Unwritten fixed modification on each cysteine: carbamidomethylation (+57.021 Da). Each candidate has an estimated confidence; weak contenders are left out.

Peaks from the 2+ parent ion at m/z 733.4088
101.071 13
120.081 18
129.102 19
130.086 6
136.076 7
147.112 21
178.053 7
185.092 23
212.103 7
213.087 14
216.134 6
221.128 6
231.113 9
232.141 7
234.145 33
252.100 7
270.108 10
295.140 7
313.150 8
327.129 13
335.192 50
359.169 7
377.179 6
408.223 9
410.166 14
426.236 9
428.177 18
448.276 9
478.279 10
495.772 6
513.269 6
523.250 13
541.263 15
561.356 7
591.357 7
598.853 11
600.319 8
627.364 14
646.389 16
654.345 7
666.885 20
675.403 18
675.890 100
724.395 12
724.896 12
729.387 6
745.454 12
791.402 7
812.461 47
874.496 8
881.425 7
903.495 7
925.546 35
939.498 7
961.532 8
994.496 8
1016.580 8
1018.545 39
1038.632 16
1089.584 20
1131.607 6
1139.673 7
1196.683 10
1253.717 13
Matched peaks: 147.112 y1+ +K | 234.145 y2+ +S | 335.192 y3+ +T | 448.276 y4+ +I | 561.356 y5+ +L | 675.403 y6+ +N | 812.461 y7+ +H | 925.546 y8+ +I | 1038.632 y9+ +I | 1139.673 y10+ +T | 598.853 y11++ +G | 1253.717 y12+ +G | 627.364 y12++ | 675.890 y13++ +P | 213.087 b2+ +DP | 270.108 b3+ +G | 327.129 b4+ +G | 428.177 b5+ +T | 541.263 b6+ +I | 654.345 b7+ +I | 791.402 b8+ +H | 1131.607 b11+ +NLI | 129.102 y1-H2O+ | 130.086 y1-NH3+ | 216.134 y2-H2O+ | 666.885 y13-H2O++ | 252.100 b3-H2O+ | 410.166 b5-H2O+ | 523.250 b6-H2O+ | 185.092 a2+ | 513.269 a6+ | 724.395 parent-H2O++ | 724.896 parent-NH3++ | 212.103 internal PGG | 313.150 internal PGGT | 426.236 internal PGGTI | 478.279 internal IIHN
Best hit: DPGGTIIHNLITSK (very likely)
Formula: C64H108N18O21
Mass error: +6.4 ppm
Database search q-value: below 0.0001
Protein match: Phosphomannomutase/phosphoglucomutase (manB, A0A9R0P5H0)
Position in protein: 273-286
Taxon: Amycolatopsis mediterranei
Observed mass: 1464.803 Da
Likely interfering peptide: FTQAGSEVSTLLGR [z=2] - 232.141 y2+ | 377.179 b3+ | 646.389 y6+ | 745.454 y7+ | 874.496 y8+ | 961.532 y9+ | 1018.545 y10+ | 1089.584 y11+

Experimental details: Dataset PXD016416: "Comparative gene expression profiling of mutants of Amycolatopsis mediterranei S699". Taxon: Amycolatopsis mediterranei S699. Sample details: material: cells. The digest was prepared with trypsin. The measurements were made on Q Exactive.